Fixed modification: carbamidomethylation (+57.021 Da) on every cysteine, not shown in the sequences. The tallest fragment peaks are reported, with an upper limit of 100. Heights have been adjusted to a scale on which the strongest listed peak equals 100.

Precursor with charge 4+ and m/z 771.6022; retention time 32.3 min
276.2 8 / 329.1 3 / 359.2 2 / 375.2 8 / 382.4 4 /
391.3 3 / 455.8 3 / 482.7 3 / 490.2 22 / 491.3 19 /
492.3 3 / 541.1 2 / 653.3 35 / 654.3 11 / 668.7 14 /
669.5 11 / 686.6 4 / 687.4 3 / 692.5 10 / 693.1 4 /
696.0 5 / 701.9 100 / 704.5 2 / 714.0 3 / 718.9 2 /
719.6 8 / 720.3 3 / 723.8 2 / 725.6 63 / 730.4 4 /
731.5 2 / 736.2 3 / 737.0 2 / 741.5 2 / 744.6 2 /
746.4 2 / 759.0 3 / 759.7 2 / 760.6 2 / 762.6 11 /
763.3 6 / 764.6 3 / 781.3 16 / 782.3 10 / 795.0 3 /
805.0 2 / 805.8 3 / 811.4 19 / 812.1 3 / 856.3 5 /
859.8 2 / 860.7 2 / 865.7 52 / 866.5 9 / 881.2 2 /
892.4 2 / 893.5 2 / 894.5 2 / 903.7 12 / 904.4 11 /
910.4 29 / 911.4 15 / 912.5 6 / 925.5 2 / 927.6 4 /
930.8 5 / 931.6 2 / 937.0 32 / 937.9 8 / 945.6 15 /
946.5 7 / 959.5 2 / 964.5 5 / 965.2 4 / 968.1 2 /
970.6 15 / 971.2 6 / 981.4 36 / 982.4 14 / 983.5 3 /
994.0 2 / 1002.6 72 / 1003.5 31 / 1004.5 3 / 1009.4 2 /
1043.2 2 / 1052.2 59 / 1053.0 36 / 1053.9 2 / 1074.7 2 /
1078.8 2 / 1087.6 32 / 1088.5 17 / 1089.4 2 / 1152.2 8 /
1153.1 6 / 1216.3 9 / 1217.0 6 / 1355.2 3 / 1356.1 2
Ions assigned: y2+ +TR = 276.2, y3+ +V = 375.2, y4+ +D = 490.2, y5+ +Y = 653.3, y6+ +Q = 781.3, y7+ +E = 910.4, y8+ +A = 981.4, b7+ = 720.3, b17++ = 945.6, b18++ +N = 1002.6, b18+++ = 668.7, b19++ +V = 1052.2, b19+++ = 701.9, b20++ +A = 1087.6, b20+++ = 725.6, b21++ +E = 1152.2, b22++ +Q = 1216.3, b22+++ = 811.4, b23+++ +Y = 865.7, b24++ +D = 1355.2, b24+++ = 903.7, b26+++ +VT = 970.6, b25+++ or b17-NH3++ = 937.0, y5+ isotope = 654.3, y6+ isotope = 782.3, y7+ isotope = 911.4, y8+ isotope = 982.4
Likeliest peptide: DGLTDAFNHYHM(ox)GITAENVAEQYDVTR (prob. 0.98)
Formula: C132H195N37O47S; Theoretical neutral mass: 3082.3727 Da; Precursor error: +2.3 ppm; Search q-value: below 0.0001; From protein: Acetyl-CoA acetyltransferase (B2M23_01195, A0AAC9QRC8); Protein's organism: Eubacterium limosum; Observed mass: 3082.380 Da; Residues whose order the peaks leave open: D1-F7, N8-E17

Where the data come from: Organism: Eubacterium limosum. The sample: strain: ATCC 8486; genome: CP019962.1; material: cells; treatment: gamma-butyrobetaine as growth substrate; dose: 50 mM; medium: defined anaerobic low salt medium. Digestion protease: trypsin. Instrument: Orbitrap Fusion. Fragment masses are of low resolution, good to about 0.5 m/z.